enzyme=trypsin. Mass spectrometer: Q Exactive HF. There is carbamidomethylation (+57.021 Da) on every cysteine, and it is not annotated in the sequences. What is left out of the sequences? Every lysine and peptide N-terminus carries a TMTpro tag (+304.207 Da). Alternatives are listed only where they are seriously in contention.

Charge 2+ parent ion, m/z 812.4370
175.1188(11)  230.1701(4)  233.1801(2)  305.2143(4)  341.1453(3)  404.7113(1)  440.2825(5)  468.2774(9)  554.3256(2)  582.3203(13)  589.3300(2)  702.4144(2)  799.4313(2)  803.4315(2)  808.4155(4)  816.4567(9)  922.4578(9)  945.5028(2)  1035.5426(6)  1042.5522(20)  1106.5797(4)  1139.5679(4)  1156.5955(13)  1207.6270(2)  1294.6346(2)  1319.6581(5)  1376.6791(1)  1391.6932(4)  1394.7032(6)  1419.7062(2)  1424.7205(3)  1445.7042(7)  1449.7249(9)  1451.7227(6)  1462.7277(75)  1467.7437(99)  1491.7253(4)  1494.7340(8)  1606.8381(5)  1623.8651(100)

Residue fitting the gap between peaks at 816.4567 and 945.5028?
That is a gap of 129.0461, so it matches glutamate (E) (residue mass 129.0426).

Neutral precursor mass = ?
Mass (neutral) 1622.859 Da, computed as (m/z − 1.00728) × 2.

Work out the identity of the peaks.
175.1188 = y1+ +R, 589.3300 = y5+, 702.4144 = y6+ +L, 816.4567 = y7+ +N, 945.5028 = y8+ +E, 1042.5522 = y9+ +P, 1156.5955 = y10+ +N, 468.2774 = b1+ +Y, 582.3203 = b2+ +N, 808.4155 = b4+ +PE, 922.4578 = b5+ +N, 1035.5426 = b6+ +L, 1106.5797 = b7+ +A, 1207.6270 = b8+ +T, 799.4313 = y7-NH3+, 1139.5679 = y10-NH3+, 440.2825 = a1+, 554.3256 = a2+, 803.4315 = precursor-H2O++, 1623.8651 = precursor+, 341.1453 = internal NPE, 305.2143 = intact tag

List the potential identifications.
{"YNPENLATLER": 0.99}

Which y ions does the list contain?
y1, y5, y6, y7, y8, y9 and y10.

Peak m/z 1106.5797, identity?
m/z 1106.5797 is labelled b7+, which refers to the first 7 residues (YNPENLA), charge 1+.

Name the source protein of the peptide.
Eukaryotic translation initiation factor 3 subunit K (Eif3k, A0A8I6AIB7), residues 21 to 31.

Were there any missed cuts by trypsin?
Count: 0.